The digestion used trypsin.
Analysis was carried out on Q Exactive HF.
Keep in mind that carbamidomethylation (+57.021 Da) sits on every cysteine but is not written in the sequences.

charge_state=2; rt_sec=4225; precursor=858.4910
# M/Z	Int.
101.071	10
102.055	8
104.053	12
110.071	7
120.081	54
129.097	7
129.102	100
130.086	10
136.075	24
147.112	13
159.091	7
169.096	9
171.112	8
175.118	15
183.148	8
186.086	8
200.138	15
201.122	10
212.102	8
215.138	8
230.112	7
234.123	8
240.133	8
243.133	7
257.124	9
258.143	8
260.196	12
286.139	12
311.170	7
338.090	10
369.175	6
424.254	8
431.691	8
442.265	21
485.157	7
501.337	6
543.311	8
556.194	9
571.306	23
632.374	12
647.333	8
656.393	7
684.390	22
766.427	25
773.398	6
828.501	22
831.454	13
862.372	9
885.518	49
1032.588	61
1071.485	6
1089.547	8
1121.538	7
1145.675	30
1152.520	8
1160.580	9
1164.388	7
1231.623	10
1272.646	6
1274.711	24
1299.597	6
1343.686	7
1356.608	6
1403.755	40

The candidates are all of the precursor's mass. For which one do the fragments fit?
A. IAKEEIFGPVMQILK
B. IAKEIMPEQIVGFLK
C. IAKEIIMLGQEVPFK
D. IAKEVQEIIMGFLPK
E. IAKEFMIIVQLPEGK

Pick A, IAKEEIFGPVMQILK. Counting the matched b and y ions gives 16 for A, 6 for B, 5 for C, 5 for D and 6 for E.

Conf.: 99%
Peak annotations: 101.071 is imm Q, 102.055 is imm E, 104.053 is imm M, 120.081 is imm F, 129.102 is y1-H2O, 130.086 is y1-NH3, 147.112 is y1, 200.138 is internal AK, 215.138 is internal EI-CO, 240.133 is internal KE-H2O, 243.133 is internal EI, 258.143 is internal KE, 260.196 is y2, 424.254 is b4-H2O, 442.265 is b4, 501.337 is y4, 543.311 is a5, 571.306 is b5, 632.374 is y5, 656.393 is a6, 684.390 is b6, 766.427 is y13^2, 828.501 is y7, 831.454 is b7, 885.518 is y8, 1032.588 is y9, 1145.675 is y10, 1274.711 is y11, 1343.686 is b12, 1403.755 is y12